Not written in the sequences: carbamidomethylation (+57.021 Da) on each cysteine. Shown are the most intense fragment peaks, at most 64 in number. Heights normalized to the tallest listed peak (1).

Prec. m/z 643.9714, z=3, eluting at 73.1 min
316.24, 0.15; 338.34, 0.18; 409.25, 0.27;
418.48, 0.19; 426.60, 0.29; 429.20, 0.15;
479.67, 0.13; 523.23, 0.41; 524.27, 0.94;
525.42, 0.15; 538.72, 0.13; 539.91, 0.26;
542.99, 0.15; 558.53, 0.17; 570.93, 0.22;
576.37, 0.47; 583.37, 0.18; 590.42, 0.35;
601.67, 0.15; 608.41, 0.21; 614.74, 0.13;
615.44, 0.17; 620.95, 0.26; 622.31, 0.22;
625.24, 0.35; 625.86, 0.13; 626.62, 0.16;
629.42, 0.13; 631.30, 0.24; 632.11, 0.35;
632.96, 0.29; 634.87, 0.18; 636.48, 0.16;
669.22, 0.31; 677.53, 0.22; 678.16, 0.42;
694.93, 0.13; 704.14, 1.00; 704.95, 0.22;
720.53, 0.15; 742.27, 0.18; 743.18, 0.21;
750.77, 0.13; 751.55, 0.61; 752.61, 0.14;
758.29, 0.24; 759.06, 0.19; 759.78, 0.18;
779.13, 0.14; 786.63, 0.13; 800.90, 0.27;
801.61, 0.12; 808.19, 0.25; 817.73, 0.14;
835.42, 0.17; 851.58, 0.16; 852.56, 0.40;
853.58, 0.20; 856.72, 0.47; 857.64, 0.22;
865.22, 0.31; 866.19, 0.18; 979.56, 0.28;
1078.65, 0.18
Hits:
  SLDLFNCEVTN(deam)LNAYR [medium]
  SLDLFNCEVTNLN(deam)AYR [very low]
Source protein: Acidic leucine-rich nuclear phosphoprotein 32 family member A (Anp32a, O35381)
Protein's organism: Mus musculus
Fragment matches, taking the likeliest candidate: 316.24 [b3], 338.34 [y2], 409.25 [y3], 429.20 [b4], 523.23 [y4], 539.91 [b9++], 576.37 [b5], 590.42 [b10++], 620.95 [y10++], 636.48 [y5], 678.16 [y11++], 704.14 [b12++], 751.55 [y6 or y12++], 808.19 [y13++], 852.56 [y7], 853.58 [y7 isotope], 865.22 [y14++], 979.56 [b8], 1078.65 [b9]

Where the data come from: Material from Mus musculus was analysed. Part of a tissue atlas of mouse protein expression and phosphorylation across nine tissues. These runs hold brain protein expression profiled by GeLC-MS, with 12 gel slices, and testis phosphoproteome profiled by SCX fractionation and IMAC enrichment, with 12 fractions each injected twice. Sample conditions: run type: fraction series; material: brain; extract: whole proteome, in-gel tryptic digest; fraction: 10. Digestion: trypsin. Data were collected with CID fragmentation on LTQ Orbitrap. Fragments were measured at unit resolution, so match them within 0.5 m/z.